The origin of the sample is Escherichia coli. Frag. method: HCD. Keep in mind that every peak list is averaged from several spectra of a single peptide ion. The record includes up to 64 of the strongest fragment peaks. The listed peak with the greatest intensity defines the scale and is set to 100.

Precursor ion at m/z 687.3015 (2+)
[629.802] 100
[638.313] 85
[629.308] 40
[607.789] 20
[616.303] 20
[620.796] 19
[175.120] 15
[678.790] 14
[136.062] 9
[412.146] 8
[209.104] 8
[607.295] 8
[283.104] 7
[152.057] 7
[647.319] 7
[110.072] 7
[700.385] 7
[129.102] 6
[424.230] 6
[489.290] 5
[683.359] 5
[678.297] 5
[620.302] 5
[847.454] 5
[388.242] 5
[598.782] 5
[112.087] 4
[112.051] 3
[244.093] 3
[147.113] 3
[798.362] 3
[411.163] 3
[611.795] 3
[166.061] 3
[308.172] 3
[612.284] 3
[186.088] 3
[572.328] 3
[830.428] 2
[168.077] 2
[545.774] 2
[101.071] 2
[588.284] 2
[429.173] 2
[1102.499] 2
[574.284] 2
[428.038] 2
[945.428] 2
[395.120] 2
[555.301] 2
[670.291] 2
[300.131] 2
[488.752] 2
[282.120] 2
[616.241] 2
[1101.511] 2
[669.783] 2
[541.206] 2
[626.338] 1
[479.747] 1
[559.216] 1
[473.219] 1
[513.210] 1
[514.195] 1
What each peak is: 175.120 [y_1 +R], 388.242 [y_3 +GR], 489.290 [y_4 +T], 798.362 [y_7 +GAT(+79.97)], 945.428 [y_8 +F], 473.219 [y_8²⁺], 186.088 [b_2 +QG], 300.131 [b_3 +N], 429.173 [b_4 +E], 572.328 [y_5-H3PO4], 700.385 [y_7-H3PO4], 847.454 [y_8-H3PO4], 424.230 [y_8-H3PO4²⁺], 488.752 [y_9-H3PO4²⁺], 545.774 [y_10-H3PO4²⁺], 574.284 [y_11-H3PO4²⁺], 168.077 [b_2-H2O], 282.120 [b_3-H2O], 283.104 [b_3-NH3], 411.163 [b_4-H2O], 412.146 [b_4-NH3], 559.216 [b_5-NH3], 616.241 [b_6-NH3], 1101.511 [b_11-H3PO4], 101.071 [a_1], 638.313 [precursor-H3PO4²⁺], 678.297 [precursor-H2O²⁺], 678.790 [precursor-NH3²⁺], 112.087 [imm R-NH3], 1102.499 [b_11-H3PO4+i]
First choice: QGNEFGAT(+79.97)TGRR, 90%; or QGNEFGATT(+79.97)GRR, 5%
Molecular formula: C52H85N20O22P | Monoisotopic mass: 1372.5885 Da | Intensity explained: 40% | Bond coverage: 7 of 11 | Species: Escherichia coli | Order not fixed by the main ion series: Q1-G2, G6-T8, G10-R11